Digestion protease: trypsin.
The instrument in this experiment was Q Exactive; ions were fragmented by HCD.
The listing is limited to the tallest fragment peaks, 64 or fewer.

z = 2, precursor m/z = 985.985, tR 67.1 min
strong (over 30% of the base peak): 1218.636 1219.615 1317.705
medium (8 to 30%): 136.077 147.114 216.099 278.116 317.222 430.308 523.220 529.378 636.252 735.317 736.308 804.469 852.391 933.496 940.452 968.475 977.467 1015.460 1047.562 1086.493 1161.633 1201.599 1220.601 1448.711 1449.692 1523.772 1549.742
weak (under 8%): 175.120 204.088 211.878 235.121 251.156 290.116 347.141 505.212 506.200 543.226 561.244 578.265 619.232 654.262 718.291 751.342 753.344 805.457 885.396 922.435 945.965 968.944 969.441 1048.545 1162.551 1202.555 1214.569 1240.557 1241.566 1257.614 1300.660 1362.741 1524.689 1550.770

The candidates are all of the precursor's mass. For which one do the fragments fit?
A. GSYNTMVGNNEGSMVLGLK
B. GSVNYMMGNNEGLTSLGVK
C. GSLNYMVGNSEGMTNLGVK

The answer is A.

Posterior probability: 0.99
Marked peaks: 136.077 [Imm-Y] | 147.114 [y(1)] | 216.099 [internal NT] | 278.116 [internal YN] | 290.116 [b(3)-H2O] | 317.222 [y(3)] | 347.141 [internal NTM] | 430.308 [y(4)] | 505.212 [b(5)-H2O] | 506.200 [b(5)-NH3] | 523.220 [b(5)] | 529.378 [y(5)] | 636.252 [b(6)-H2O] | 654.262 [b(6)] | 735.317 [b(7)-H2O] | 736.308 [b(7)-NH3] | 753.344 [b(7)] | 804.469 [y(8)] | 933.496 [y(9)] | 977.467 [p-NH3^2+] | 1047.562 [y(10)] | 1201.599 [y(12)-NH3] | 1218.636 [y(12)] | 1300.660 [y(13)-NH3] | 1317.705 [y(13)] | 1448.711 [y(14)]